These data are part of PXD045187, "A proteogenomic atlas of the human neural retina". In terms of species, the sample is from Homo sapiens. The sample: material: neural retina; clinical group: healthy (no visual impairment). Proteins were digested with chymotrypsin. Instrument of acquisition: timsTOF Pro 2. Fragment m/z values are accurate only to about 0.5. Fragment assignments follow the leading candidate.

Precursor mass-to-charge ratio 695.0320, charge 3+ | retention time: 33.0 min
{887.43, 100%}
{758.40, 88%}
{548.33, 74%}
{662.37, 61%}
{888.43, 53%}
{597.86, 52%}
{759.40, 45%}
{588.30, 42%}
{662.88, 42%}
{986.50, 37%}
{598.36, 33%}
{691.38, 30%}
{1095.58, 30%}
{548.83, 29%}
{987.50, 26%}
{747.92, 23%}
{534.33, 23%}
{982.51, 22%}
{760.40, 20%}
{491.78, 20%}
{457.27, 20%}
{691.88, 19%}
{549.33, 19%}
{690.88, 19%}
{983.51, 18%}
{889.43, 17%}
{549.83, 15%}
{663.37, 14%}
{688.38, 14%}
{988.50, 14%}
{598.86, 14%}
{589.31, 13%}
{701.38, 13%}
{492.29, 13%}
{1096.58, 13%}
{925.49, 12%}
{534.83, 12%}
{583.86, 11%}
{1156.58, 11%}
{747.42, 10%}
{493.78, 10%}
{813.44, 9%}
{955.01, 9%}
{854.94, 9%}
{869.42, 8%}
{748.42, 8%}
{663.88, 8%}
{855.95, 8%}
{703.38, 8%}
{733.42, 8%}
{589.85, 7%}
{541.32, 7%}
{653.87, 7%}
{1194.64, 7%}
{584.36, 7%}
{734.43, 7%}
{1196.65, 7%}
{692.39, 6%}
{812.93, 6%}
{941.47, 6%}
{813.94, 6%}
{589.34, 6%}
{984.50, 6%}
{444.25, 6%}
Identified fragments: [(1196.65, "y11"), (457.27, "b4"), (887.43, "b8"), (598.36, "b17^3+ or y11^2+"), (758.40, "y6 or b7"), (888.43, "b8 isotope")]
Suggested sequence: DVLELSTEPGRGAPQKLC(+57.02)L
Estimated probability: 0.90
Close rivals: LIHPSTGLIYTQPWASLDA (0.05)
PTMs: carbamidomethylation on C18
Calculated mass: 2082.0779 Da
Precursor error: -1.8 ppm
Bond coverage: 2 of 18
Protein's organism: Homo sapiens